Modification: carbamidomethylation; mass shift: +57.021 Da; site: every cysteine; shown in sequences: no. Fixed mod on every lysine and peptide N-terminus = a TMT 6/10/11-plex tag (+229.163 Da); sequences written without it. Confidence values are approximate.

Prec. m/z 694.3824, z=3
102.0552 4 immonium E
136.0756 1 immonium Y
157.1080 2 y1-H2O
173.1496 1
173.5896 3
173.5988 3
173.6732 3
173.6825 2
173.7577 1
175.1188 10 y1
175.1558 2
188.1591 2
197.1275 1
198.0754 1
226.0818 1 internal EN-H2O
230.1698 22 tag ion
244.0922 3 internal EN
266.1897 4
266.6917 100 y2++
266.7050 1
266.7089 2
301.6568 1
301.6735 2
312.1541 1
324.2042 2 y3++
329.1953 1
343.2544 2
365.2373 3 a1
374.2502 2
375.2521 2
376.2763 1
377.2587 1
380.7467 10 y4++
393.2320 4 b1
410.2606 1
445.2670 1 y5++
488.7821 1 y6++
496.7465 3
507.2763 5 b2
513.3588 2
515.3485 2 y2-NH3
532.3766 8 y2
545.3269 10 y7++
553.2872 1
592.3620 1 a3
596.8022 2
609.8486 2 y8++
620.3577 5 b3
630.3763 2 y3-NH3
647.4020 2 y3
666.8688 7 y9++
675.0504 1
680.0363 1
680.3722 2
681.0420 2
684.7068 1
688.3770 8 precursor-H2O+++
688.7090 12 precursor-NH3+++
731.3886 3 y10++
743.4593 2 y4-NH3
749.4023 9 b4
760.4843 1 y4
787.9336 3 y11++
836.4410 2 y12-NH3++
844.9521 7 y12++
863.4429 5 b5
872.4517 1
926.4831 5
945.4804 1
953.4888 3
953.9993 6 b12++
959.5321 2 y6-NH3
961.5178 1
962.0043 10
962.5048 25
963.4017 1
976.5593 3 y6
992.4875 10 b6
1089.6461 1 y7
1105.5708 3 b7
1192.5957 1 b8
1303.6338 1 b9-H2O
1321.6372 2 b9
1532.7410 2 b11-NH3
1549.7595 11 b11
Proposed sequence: YNIENELSELDKR (high)
Modifications: only the fixed ones
Formula: C85[13C]8H151N21[15N]2O30
Theoretical neutral mass: 2080.1206 Da
Precursor error: +2.3 ppm
Intensity explained: 75%
Measured neutral mass: 2080.125 Da
Order taken from the database: none

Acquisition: Sample source (organism): Oceanidesulfovibrio marinus. Recorded for this sample: run type: fraction series; strain: CS1; material: cells. For digestion, trypsin was used. The fragmentation method was HCD, and the measurements were made on Q Exactive Plus.